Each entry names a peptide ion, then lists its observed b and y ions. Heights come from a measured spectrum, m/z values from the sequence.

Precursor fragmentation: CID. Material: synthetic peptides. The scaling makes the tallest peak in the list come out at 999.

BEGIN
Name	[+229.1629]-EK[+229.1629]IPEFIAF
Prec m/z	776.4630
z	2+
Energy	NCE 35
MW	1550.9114
359.213 -> 30 "b1"
528.329 -> 310 "b5^2+"
601.863 -> 839 "b6^2+"
658.405 -> 999 "b7^2+"
693.924 -> 679 "b8^2+"
716.471 -> 50 "b2"
723.371 -> 50 "y6"
829.555 -> 120 "b3"
1055.650 -> 30 "b5"
1193.713 -> 20 "y8"
1202.719 -> 40 "b6"
1315.803 -> 10 "b7"
END

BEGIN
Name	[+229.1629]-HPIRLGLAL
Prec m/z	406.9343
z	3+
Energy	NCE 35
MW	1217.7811
132.102 -> 50 "y1"
184.118 -> 10 "b1^2+"
203.139 -> 40 "y2"
289.187 -> 20 "b3^2+"
316.223 -> 10 "y3"
367.229 -> 210 "b1"
373.245 -> 10 "y4"
378.261 -> 20 "y7^2+"
426.787 -> 200 "y8^2+"
452.290 -> 20 "b6^2+"
486.329 -> 10 "y5"
508.832 -> 340 "b7^2+"
544.351 -> 999 "b8^2+"
642.430 -> 30 "y6"
END

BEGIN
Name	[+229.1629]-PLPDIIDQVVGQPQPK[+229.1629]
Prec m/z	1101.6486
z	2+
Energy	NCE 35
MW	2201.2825
376.276 -> 185 "y1"
440.307 -> 296 "b2"
473.328 -> 962 "y2"
601.387 -> 25 "y3"
652.387 -> 629 "b4"
698.440 -> 999 "y4"
719.417 -> 12 "y11^2+"
765.471 -> 247 "b5"
826.498 -> 37 "y5"
833.472 -> 12 "y13^2+"
878.555 -> 222 "b6"
881.999 -> 25 "y14^2+"
883.520 -> 493 "y6"
938.541 -> 37 "y15^2+"
982.588 -> 321 "y7"
993.582 -> 938 "b7"
1081.657 -> 86 "y8"
1121.640 -> 259 "b8"
1209.715 -> 370 "y9"
1220.709 -> 407 "b9"
1319.777 -> 518 "b10"
1324.742 -> 148 "y10"
1376.799 -> 136 "b11"
1437.826 -> 111 "y11"
1504.857 -> 789 "b12"
1550.910 -> 271 "y12"
1601.910 -> 25 "b13"
1665.937 -> 25 "y13"
1729.969 -> 247 "b14"
1762.990 -> 234 "y14"
1827.021 -> 25 "b15"
END

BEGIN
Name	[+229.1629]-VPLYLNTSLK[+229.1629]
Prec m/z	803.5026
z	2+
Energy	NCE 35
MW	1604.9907
329.239 -> 300 "b1"
376.276 -> 80 "y1"
426.291 -> 10 "b2"
489.360 -> 50 "y2"
539.375 -> 40 "b3"
576.392 -> 80 "y3"
639.387 -> 150 "y9^2+"
677.440 -> 80 "y4"
702.439 -> 80 "b4"
791.482 -> 110 "y5"
815.523 -> 30 "b5"
904.567 -> 130 "y6"
929.566 -> 30 "b6"
1030.613 -> 20 "b7"
1067.630 -> 90 "y7"
1117.646 -> 20 "b8"
1180.714 -> 20 "y8"
1230.729 -> 30 "b9"
1277.767 -> 999 "y9"
END